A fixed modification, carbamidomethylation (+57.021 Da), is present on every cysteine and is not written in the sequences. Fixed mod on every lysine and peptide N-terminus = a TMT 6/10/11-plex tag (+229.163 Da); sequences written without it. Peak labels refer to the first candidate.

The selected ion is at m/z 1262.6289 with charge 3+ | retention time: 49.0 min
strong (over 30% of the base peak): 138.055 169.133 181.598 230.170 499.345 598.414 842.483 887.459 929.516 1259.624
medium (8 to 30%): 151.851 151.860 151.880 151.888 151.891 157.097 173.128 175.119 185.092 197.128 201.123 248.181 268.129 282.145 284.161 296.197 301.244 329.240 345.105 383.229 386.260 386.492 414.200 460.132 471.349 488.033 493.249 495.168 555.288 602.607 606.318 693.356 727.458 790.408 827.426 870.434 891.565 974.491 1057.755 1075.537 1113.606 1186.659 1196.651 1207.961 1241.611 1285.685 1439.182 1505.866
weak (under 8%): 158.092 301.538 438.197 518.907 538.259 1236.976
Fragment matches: 175.119 = y1 +R, 606.318 = y6, 693.356 = y7 +S, 790.408 = y8 +P, 887.459 = y9 +P, 974.491 = y10 +S, 1075.537 = y11 +T, 1259.624 = y13 +PS, 329.240 = b1 +V, 386.260 = b2 +G, 499.345 = b3 +L, 598.414 = b4 +V, 727.458 = b5 +E, 842.483 = b6 +D, 929.516 = b7 +S, 1113.606 = b9 +PS, 1285.685 = b11 +TA, 158.092 = y1-NH3, 870.434 = y9-NH3, 1241.611 = y13-H2O, 301.244 = a1, 471.349 = a3, 157.097 = internal SP-CO, 169.133 = internal PV-CO, 173.128 = internal SL-CO, 185.092 = internal SP, 197.128 = internal PV, 201.123 = internal SL, 282.145 = internal SPP, 284.161 = internal SPV, 296.197 = internal PVV, 345.105 = internal GDGD, 383.229 = internal SPVV, 414.200 = internal PSTAG, 230.170 = intact tag
Best hit: VGLVEDSPSTAGDGDDSPVVSLTVPSTSPPSSSGLSR
Match confidence: 0.90
Chemical formula: C156[13C]4H262N41[15N]O63
Calculated mass: 3784.8693 Da
Precursor mass error: -1.2 ppm
Explained intensity: 69%
From protein: Phosphofurin acidic cluster sorting protein 1 (Pacs1, O88588)
Position in protein: 752-788
Protein's organism: Rattus norvegicus
Observed mass: 3784.865 Da
Order not fixed by the main ion series: P8-S9, T10-A11, G12-V24, P25-S26, S32-S36

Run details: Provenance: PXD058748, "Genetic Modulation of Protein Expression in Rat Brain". Sample species: Rattus norvegicus. Sample conditions: material: whole brain. Cleavage enzyme: trypsin. Instrument and fragmentation method: Orbitrap Fusion, HCD.